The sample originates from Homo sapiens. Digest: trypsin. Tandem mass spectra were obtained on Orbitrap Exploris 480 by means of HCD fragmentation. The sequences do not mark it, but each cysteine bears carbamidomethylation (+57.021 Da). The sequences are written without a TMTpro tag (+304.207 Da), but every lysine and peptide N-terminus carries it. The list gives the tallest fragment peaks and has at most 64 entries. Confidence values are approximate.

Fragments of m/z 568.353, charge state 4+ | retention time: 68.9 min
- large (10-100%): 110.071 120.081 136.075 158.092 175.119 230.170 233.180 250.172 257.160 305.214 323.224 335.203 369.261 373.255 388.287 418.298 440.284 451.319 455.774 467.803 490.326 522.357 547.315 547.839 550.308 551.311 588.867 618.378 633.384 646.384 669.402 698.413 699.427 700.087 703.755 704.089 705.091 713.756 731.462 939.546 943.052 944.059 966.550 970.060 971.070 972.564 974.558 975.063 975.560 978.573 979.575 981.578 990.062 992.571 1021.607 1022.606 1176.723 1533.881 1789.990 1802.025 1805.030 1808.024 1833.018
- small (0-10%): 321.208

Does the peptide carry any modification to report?
No reportable modification.

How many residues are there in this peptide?
It has 11 residues.

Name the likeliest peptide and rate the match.
KIEDLEKEVVR, 99%

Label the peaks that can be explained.
m/z 158.092: y1-NH3
m/z 175.119: y1
m/z 257.160: y2-NH3
m/z 305.214: cleaved tag
m/z 369.261: b1 2+
m/z 373.255: y3
m/z 467.803: y5 2+
m/z 490.326: b3 2+
m/z 547.839: b4 2+
m/z 588.867: y7 2+
m/z 633.384: b8 3+
m/z 646.384: y8 2+
m/z 699.427: b10 3+
m/z 1176.723: y7
m/z 1533.881: y10

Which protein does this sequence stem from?
PRKC apoptosis WT1 regulator protein (PAWR, Q96IZ0), residues 271 to 281.

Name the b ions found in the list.
b1, b3, b4, b8 and b10.

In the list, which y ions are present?
y1, y3, y5, y7, y8 and y10.